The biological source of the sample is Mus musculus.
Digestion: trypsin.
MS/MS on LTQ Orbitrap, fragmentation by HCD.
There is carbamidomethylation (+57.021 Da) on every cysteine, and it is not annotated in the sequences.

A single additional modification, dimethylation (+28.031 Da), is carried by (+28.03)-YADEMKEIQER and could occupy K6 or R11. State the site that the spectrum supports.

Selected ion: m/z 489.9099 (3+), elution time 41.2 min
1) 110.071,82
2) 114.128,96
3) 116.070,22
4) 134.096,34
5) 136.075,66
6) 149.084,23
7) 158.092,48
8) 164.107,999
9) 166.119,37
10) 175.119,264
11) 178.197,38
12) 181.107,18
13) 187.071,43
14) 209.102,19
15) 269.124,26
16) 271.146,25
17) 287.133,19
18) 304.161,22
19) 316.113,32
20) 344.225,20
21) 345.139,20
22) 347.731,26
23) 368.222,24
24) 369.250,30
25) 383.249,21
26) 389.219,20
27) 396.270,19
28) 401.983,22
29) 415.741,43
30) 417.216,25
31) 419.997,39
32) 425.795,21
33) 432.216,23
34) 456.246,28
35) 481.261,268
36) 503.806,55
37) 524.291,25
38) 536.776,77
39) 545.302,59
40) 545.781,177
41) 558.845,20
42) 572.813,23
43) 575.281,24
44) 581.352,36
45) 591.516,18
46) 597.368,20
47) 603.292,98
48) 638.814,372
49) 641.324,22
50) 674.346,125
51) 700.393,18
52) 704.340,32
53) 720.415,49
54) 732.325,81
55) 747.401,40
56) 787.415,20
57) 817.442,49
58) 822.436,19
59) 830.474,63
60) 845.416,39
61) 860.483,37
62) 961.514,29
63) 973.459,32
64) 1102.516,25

It sits on K6: (+28.03)-YADEMK(+28.03)EIQER. y1 at 175.119, y4 at 545.302 and y5 at 674.346: consistent with K6, not with R11.

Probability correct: 90%
Assignments:
immonium Y: 136.075
y1-NH3: 158.092
a1: 164.107
y1: 175.119
int. AD: 187.071
y2-NH3: 287.133
y2: 304.161
int. ADE: 316.113
y6^2: 415.741
int. EMK(+28.03): 417.216
y3: 432.216
y7^2: 481.261
y8-H2O^2: 536.776
y4: 545.302
y8^2: 545.781
y9^2: 603.292
y10^2: 638.814
y5: 674.346
y6: 830.474
y7: 961.514